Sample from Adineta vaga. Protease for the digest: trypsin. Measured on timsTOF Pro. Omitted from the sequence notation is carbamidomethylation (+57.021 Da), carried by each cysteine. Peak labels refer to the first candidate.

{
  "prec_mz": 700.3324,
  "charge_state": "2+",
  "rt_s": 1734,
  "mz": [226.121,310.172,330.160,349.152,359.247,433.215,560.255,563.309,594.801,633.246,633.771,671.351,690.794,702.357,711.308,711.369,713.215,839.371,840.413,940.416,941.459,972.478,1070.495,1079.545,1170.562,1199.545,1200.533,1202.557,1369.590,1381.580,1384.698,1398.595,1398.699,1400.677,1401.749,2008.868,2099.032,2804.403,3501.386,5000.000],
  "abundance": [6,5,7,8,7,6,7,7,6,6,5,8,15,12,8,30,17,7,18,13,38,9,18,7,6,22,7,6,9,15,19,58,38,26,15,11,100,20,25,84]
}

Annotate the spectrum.
y(2) +YK 310.17, y(7) 711.37, y(8) +E 840.41, y(9) +T 941.46, y(10) +E 1070.50, y(11) +E 1199.55, b(3) +SIE 330.16, b(5) +ET 560.26

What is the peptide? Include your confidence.
SIEETEGSSGLYK
Match probability: 99%
Competing matches: nothing close

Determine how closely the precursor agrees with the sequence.
Using the theoretical m/z of 700.3330, one obtains an error of -0.9 ppm.

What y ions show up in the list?
y2, y7, y8, y9, y10 and y11.